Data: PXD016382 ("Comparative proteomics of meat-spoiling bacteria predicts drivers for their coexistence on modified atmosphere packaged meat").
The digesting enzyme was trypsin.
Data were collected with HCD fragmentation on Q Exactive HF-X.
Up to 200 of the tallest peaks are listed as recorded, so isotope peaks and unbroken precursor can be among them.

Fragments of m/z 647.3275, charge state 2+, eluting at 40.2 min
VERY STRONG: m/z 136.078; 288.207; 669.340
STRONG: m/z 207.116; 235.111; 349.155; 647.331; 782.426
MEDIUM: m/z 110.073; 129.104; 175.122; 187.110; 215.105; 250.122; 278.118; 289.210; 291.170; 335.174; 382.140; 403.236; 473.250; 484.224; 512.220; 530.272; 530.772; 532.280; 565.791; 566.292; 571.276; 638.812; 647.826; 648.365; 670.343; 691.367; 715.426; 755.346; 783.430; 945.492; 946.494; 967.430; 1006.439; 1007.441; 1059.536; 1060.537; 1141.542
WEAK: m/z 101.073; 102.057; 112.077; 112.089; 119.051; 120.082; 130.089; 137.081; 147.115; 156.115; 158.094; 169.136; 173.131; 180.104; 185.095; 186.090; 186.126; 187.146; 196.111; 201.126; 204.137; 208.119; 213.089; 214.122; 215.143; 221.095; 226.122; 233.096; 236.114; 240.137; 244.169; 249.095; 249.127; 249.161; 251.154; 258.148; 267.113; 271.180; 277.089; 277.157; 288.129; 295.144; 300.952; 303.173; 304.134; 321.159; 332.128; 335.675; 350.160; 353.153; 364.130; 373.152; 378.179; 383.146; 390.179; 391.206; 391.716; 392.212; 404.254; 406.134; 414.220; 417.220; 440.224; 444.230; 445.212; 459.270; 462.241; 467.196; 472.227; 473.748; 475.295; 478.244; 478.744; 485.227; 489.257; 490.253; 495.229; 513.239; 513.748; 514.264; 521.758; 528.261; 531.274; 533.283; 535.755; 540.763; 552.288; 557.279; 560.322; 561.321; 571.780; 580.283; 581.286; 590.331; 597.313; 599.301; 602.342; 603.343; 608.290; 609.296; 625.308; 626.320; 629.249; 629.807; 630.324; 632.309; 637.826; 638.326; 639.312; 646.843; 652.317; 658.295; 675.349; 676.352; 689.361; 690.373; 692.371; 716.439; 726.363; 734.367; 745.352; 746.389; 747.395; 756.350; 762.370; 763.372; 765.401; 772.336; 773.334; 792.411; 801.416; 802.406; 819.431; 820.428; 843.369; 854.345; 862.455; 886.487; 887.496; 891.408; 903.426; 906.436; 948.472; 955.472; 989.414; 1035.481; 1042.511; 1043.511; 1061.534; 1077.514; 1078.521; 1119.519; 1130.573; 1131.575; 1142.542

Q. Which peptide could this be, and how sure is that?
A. {"YANYLHEDLR": "99%"}

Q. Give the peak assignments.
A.
ion	m/z
y1	175.122
y2	288.207
y3	403.236
y4	532.280
y5	669.340
y5²⁺	335.174
y6	782.426
y6²⁺	391.716
y7	945.492
y7²⁺	473.250
y8	1059.536
y8²⁺	530.272
y9	1130.573
y9²⁺	565.791
b2	235.111
b3	349.155
b4	512.220
b5	625.308
b6	762.370
b7	891.408
b8	1006.439
b9	1119.519
y1-NH3	158.094
y2-NH3	271.180
y4-H2O	514.264
y5-NH3	652.317
y6-NH3	765.401
y8-NH3	1042.511
y8-NH3²⁺	521.758
y9-NH3²⁺	557.279
b3-NH3	332.128
b8-NH3	989.414
a2	207.116
a3	321.159
a4	484.224
a5	597.313
a6	734.367
precursor-NH3²⁺	638.812
int. AN	186.090
int. YL-CO	249.161
int. NY-CO	250.122
int. LH	251.154
int. HE	267.113
int. YL	277.157
int. NY	278.118
int. HED-H2O	364.130
int. HED	382.140
int. NYL	391.206
int. YLH	414.220
int. ANYL	462.241
int. LHED	495.229
int. NYLH	528.261
imm E	102.057
imm H	110.073
imm R-NH3	112.089
imm Y	136.078
imm Y M+1	137.081
a2 M+1	208.119
b2 M+1	236.114
y2 M+1	289.210
y5²⁺ M+1	335.675
b3 M+1	350.160
int. HED M+1	383.146
int. NYL M+1	392.212
y7²⁺ M+1	473.748
a4 M+1	485.227
y8²⁺ M+1	530.772
y8²⁺ M+2	531.274
y4 M+1	533.283
y9²⁺ M+1	566.292
precursor-NH3²⁺ M+1	639.312
y5 M+1	670.343
b6 M+1	763.372
y6 M+1	783.430
y7 M+1	946.494
b8 M+1	1007.441
y8-NH3 M+1	1043.511
y8 M+1	1060.537
y8 M+2	1061.534
y9 M+1	1131.575

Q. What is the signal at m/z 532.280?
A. m/z 532.280 corresponds to y4, i.e. the last 4 residues (EDLR), charge 1+.

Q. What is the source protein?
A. Small ribosomal subunit protein uS3 (rpsC, A0A2R7ZUJ7, Carnobacterium divergens), residues 28 to 37 (other genes whose proteins hold it: 1).

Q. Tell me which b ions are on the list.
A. b2, b3, b4, b5, b6, b7, b8 and b9.